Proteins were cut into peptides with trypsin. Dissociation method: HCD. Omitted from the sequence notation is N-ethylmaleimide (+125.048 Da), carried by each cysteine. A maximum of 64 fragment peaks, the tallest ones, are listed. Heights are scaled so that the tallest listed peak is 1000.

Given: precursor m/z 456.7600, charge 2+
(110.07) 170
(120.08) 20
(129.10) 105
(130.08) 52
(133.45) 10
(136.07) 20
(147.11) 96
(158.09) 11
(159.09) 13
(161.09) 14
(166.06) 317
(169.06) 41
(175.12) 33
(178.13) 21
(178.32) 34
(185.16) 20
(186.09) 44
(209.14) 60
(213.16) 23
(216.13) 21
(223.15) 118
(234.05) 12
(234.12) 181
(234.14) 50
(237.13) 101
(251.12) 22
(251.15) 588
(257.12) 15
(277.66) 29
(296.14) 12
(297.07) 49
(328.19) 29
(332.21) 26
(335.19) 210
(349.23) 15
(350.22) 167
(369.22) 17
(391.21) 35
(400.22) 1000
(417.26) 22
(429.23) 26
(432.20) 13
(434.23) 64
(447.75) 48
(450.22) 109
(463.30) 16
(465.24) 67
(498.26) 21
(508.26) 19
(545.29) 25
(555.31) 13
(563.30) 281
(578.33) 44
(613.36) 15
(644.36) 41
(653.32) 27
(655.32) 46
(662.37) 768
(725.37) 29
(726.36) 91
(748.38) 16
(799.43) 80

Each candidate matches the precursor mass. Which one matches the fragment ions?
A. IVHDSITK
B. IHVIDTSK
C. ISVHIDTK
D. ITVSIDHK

IHVIDTSK, candidate B.

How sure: confident, 99%
Annotation: 400.22 = y7^2+, 662.37 = y6, 251.15 = b2, 563.30 = y5, 335.19 = y3, 110.07 = imm H, 350.22 = b3, 223.15 = a2, 450.22 = y4, 129.10 = y1-H2O, 237.13 = internal HV, 147.11 = y1, 799.43 = y7, 465.24 = internal HVID, 209.14 = internal HV-CO, 130.08 = y1-NH3, 234.14 = y2, 447.75 = precursor-H2O^2+, 578.33 = b5, 644.36 = y6-H2O, 391.21 = y7-H2O^2+, 328.19 = internal VID, 429.23 = internal VIDT, 332.21 = b3-H2O, 545.29 = y5-H2O, 213.16 = internal VI, 216.13 = y2-H2O, 185.16 = internal VI-CO, 463.30 = b4, 432.20 = y4-H2O